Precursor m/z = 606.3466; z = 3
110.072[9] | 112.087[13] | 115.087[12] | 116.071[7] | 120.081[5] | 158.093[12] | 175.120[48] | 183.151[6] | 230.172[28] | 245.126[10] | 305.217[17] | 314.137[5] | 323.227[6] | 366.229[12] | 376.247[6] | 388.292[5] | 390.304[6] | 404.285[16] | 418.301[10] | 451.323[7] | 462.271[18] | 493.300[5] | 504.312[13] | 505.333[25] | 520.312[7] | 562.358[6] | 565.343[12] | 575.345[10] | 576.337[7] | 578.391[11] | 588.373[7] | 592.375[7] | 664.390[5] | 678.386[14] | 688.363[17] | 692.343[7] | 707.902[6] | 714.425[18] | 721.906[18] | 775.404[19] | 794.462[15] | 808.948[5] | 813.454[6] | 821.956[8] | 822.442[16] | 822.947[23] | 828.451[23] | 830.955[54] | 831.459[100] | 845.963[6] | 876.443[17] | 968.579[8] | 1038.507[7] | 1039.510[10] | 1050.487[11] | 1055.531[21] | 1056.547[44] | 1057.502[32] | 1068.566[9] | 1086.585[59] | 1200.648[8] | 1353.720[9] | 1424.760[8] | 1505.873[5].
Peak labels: 175.120 y1 +R | 462.271 y4 +SLS | 688.363 y6 +PE | 775.404 y7 +S | 876.443 y8 +T | 1086.585 y10 +PL | 376.247 b1 +(tmtpro)-A | 504.312 b3 +AG | 575.345 b4 +A | 366.229 b5(2+) +R | 565.343 b9(2+) | 678.386 b11(2+) +PE | 721.906 b12(2+) +S | 821.956 b14(2+) +LS | 158.093 y1-NH3 | 245.126 y2-NH3 | 1068.566 y10-H2O | 1353.720 y13-NH3 | 714.425 b5-NH3 | 1424.760 b12-H2O | 813.454 b14-NH3(2+) | 314.137 int(SPE) | 112.087 imm R-NH3 | 305.217 cleaved tag
Peptide candidates:
1. (tmtpro)-AAGARPLTSPESLSR - 99%
PTMs: a TMTpro tag on the N-terminus | Chemical formula: C71[13C]7H134N22[15N]2O25 | Mass error: +2.9 ppm | Bond coverage: 10 of 14 | Protein match: Large proline-rich protein BAG6 (Bag6, Q9Z1R2) | Location: 1095-1109 | Taxon: Mus musculus | Measured neutral mass: 1816.018 Da | Residues the ladder does not order: A2-G3, P6-L7, P10-E11, L13-S14

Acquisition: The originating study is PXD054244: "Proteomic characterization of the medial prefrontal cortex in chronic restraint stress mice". Sample: Mus musculus. Experimental condition: material: medial prefrontal cortex. Protease for the digest: trypsin. Which instrument? Orbitrap Fusion Lumos.